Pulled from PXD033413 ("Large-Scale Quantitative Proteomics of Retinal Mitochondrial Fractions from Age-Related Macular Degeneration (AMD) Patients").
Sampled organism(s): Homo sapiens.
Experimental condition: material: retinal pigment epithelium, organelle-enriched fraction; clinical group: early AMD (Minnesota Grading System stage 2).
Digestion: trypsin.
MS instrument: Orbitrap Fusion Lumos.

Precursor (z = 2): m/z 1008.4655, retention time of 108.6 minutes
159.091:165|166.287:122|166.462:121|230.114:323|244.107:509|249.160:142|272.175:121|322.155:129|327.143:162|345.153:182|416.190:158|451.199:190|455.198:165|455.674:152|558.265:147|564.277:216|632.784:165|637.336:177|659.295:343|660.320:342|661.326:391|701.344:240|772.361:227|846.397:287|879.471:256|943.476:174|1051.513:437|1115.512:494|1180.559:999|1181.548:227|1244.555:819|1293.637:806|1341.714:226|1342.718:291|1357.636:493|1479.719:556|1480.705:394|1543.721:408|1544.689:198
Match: GWTQWIEGDELHLEM(ox)R
Certainty: firm, 99%
PTMs: oxidation on M15
Calculated monoisotopic mass: 2014.9207 Da
Mass error: -2.1 ppm
Protein: Retinol-binding protein 1 (RBP1, P09455)
Location: 106-121
Organism: Homo sapiens
Neutral mass: 2014.916 Da
Order not fixed by the main ion series: G1-W2, G8-D9, E10-L11, M15-R16
Marked peaks: immonium W = 159.091; internal TQ = 230.114; b2 = 244.107; y2 = 322.155; b3-H2O = 327.143; b3 = 345.153; internal WTQ = 416.190; y3 = 451.199; b4-H2O = 455.198; y9²⁺ = 558.265; y4 = 564.277; y5-CH4SO = 637.336; b5 = 659.295; y5 = 701.344; y12²⁺ = 772.361; y7-CH4SO = 879.471; y7 = 943.476; y9-CH4SO = 1051.513; y9 = 1115.512; y10-CH4SO = 1180.559; y10 = 1244.555; y11-CH4SO = 1293.637; y11 = 1357.636; y12-CH4SO = 1479.719; y12 = 1543.721